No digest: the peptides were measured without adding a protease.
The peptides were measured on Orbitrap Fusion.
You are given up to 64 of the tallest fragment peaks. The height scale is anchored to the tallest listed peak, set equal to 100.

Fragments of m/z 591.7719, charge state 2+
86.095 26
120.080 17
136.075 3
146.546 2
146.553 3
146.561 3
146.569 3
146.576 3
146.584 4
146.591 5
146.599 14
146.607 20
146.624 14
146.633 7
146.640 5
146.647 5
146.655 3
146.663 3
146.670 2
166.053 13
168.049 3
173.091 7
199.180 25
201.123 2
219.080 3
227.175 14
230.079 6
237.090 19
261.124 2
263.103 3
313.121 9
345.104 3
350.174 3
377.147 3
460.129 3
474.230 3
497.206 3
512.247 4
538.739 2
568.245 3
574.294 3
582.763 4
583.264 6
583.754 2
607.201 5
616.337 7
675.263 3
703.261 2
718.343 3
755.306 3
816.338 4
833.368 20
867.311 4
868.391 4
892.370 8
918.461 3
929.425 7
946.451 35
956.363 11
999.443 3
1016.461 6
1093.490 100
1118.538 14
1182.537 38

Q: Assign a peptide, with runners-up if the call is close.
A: LLFDNDDLM(ox)A - 0.99

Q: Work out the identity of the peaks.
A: 86.10 -> imm. L/I, 120.08 -> imm. F, 173.09 -> y2-CH4SO, 199.18 -> a2, 219.08 -> y2-H2O, 227.18 -> b2, 230.08 -> DN internal, 237.09 -> y2, 261.12 -> LM(ox) internal, 263.10 -> FD internal, 345.10 -> DND internal, 350.17 -> y3, 377.15 -> FDN internal, 460.13 -> DNDD internal, 582.76 -> parent-H2O++, 718.34 -> b6, 816.34 -> b7-NH3, 833.37 -> b7, 892.37 -> y8-CH4SO, 918.46 -> a8, 929.43 -> b8-NH3, 946.45 -> b8, 956.36 -> y8, 1093.49 -> b9, 1182.54 -> parent

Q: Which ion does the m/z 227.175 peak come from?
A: That's b2 at m/z 227.175, in other words the first 2 residues (LL), charge 1+.

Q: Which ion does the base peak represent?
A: m/z 1093.490: b9, the first 9 residues (LLFDNDDLM), charge 1+.

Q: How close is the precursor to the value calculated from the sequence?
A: The calculated m/z equals 591.7710; accordingly, the error equals +1.5 ppm.

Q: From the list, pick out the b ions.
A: b2, b6, b7, b8 and b9.